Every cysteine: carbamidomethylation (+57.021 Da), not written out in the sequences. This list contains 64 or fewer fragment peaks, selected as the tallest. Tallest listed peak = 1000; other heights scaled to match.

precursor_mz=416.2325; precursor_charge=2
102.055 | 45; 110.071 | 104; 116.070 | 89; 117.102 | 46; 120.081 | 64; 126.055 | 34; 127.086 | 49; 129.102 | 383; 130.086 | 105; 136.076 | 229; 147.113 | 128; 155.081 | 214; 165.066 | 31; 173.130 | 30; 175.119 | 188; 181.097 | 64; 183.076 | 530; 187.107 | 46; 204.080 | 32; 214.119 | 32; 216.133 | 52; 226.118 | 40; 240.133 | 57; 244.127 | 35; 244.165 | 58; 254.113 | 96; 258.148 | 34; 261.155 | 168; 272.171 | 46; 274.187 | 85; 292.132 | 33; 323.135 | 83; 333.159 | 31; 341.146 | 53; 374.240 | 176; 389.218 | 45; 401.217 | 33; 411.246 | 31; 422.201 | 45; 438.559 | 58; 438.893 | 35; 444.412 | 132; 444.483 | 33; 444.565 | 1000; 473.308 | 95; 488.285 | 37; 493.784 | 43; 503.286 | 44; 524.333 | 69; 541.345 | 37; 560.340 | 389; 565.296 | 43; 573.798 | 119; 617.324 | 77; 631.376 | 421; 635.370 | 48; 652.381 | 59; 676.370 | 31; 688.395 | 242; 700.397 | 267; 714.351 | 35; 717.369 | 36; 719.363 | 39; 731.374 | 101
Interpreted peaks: 147.11 y1, 261.16 y2, 374.24 y3, 473.31 y4, 560.34 y5, 631.38 y6, 688.40 y7, 129.10 y1-H2O, 130.09 y1-NH3, 183.08 b2-H2O, 254.11 b3-H2O, 341.15 b4-H2O, 116.07 a1, 244.13 a3
Sequences that fit:
1) (ac)-TGASVLNK - confident
Mods: acetylation on the N-terminus; Theoretical neutral mass: 830.4498 Da; Intensity explained: 41%; Bonds covered: 7 of 7; From protein: ATP-dependent RNA helicase DDX1 (DDX1, Q92499); Species: Homo sapiens

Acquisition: The sample derives from Homo sapiens. Proteins were subjected to digestion with trypsin. Which fragmentation method? HCD.